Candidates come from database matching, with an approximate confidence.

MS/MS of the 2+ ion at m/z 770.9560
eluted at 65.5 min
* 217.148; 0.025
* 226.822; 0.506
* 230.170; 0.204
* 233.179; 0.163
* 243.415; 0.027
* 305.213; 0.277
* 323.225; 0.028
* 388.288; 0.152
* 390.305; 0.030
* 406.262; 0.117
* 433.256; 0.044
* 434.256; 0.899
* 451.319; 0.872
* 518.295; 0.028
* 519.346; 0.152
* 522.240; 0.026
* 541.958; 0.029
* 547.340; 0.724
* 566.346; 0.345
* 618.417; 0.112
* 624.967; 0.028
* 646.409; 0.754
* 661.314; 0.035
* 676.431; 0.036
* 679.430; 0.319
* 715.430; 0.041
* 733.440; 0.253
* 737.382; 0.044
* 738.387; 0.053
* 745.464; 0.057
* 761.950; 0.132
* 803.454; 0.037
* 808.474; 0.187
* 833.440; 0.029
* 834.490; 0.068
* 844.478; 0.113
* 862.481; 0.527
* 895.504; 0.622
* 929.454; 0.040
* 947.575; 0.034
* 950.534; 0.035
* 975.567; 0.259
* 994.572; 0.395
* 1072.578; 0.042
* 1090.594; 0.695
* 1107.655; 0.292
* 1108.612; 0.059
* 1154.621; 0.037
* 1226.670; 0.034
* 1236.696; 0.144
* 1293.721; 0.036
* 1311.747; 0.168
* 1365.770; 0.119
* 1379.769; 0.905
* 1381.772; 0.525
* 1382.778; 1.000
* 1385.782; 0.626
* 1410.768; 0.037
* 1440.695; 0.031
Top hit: (+304.21)-EIVSELDK(+304.21)
Chance of being right: 0.99
Not ruled out: none close
Mass error: -2.0 ppm | Explained intensity: 60% | Bond coverage: 7 of 7 | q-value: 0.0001 | Residues the ladder does not order: none
Annotation: 305.21 = whole tag | 406.26 = a1 | 434.26 = b1 | 451.32 = y1 | 519.35 = a2 | 547.34 = b2 | 566.35 = y2 | 618.42 = a3 | 646.41 = b3 | 679.43 = y3 | 715.43 = b4-H2O | 733.44 = b4 | 761.95 = p-H2O^2 | 808.47 = y4 | 834.49 = a5 | 844.48 = b5-H2O | 862.48 = b5 | 895.50 = y5 | 947.58 = a6 | 975.57 = b6 | 994.57 = y6 | 1072.58 = b7-H2O | 1090.59 = b7 | 1107.66 = y7

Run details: The proteins had been digested by trypsin. Instrument used: Orbitrap Fusion Lumos.